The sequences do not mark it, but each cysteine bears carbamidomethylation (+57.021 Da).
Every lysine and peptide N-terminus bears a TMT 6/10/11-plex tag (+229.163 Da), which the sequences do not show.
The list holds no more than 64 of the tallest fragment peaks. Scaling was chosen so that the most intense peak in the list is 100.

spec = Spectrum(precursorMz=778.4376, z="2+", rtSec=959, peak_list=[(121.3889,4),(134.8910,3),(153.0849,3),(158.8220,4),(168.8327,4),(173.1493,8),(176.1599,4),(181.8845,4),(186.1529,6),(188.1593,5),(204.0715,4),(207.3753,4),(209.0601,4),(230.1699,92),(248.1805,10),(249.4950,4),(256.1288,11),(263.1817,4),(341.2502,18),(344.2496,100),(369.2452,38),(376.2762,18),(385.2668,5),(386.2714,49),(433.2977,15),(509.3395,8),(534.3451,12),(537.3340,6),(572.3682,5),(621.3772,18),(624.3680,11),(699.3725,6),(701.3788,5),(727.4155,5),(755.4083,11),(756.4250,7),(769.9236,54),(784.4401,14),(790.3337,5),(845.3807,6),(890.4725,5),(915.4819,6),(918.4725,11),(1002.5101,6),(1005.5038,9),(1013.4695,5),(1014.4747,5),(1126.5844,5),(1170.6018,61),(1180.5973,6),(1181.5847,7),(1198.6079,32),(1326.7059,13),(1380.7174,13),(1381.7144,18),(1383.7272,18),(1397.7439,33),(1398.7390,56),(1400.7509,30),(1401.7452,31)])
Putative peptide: RPASMYSTGK
P(correct): 99%
Alternative assignments: none found
PTMs: only the fixed ones
Monoisotopic mass: 1554.8594 Da
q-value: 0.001
Protein match: Tripartite motif-containing protein 2 (Trim2, D3ZQG6)
Protein positions: 453-462
Order not fixed by the main ion series: P2-A3
Peak labels: 230.1699 tag ion, 1170.6018 y9, 769.9236 prec-NH3++, 386.2714 b1, 621.3772 y4, 376.2762 y1, 433.2977 y2, 784.4401 y5, 534.3451 y3, 624.3680 b4-NH3, 918.4725 b6-NH3, 256.1288 internal PAS, 755.4083 b5-NH3, 1005.5038 b7-NH3, 1180.5973 b9, 915.4819 y6, 537.3340 b3-NH3, 1002.5101 y7

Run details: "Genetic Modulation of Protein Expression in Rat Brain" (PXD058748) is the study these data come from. The biological material was derived from Rattus norvegicus. Experimental condition: material: whole brain. enzyme=trypsin. The spectra come from Orbitrap Fusion, and fragmentation was by HCD.